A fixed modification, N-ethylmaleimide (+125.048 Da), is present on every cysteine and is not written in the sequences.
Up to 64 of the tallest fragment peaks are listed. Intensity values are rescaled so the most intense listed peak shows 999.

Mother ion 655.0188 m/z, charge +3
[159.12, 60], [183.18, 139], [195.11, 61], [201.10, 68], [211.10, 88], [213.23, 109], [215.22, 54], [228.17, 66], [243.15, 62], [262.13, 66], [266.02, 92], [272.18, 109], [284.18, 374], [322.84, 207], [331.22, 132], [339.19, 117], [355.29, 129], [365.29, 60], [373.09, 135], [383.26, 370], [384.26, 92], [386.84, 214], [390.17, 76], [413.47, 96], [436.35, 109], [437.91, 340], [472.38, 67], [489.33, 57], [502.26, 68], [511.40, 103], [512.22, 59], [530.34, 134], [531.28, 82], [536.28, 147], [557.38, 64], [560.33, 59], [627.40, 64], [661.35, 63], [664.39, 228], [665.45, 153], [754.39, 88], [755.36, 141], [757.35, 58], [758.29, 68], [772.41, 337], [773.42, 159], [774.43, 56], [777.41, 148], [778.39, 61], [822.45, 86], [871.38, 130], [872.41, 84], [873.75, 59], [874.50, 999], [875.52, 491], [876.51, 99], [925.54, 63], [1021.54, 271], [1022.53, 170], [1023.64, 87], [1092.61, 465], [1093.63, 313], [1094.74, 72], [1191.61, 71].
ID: [+42.0106]-LGAVFNQVAFPLQYTPR 65%
Neutral mass: 1962.035 Da
Assignments: 195.11 = b2-H2O, 213.23 = b2, 272.18 = y2, 284.18 = b3, 322.84 = b6++, 355.29 = a4 or y3-H2O, 365.29 = b4-H2O, 373.09 = y3, 383.26 = b4, 384.26 = b4 13C, 386.84 = b7++, 436.35 = b8++, 437.91 = y7++, 511.40 = y8++, 530.34 = b5, 536.28 = y4, 627.40 = b6-NH3, 664.39 = y5, 754.39 = b7-H2O, 755.36 = b7-NH3, 772.41 = b7, 773.42 = b7 13C, 777.41 = y6, 778.39 = y6 13C, 871.38 = b8, 872.41 = b8 13C, 874.50 = y7, 875.52 = y7 13C, 925.54 = b9-NH3, 1021.54 = y8, 1022.53 = y8 13C, 1092.61 = y9, 1093.63 = y9 13C, 1191.61 = y10

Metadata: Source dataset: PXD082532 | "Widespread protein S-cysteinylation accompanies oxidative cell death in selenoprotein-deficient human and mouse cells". Organisms in this study: Homo sapiens and Mus musculus. The study asks whether disrupting selenocysteine metabolism upstream of GPX4 drives oxidative cell death, measuring protein S-cysteinylation. PSTK-knockout human HT-1080 cells and Txnrd1-knockout mouse Pfa1 cells were treated with or without buthionine sulfoximine to deplete glutathione, in the presence of liproxstatin-1, and cysteinylated, NEM-capped and unmodified cysteines were quantified in the same run. Experimental condition: extract: in-gel tryptic digest. Proteolysis: trypsin. Acquisition: HCD on Orbitrap Fusion Lumos. MS2 resolution: low (0.5 m/z tolerance).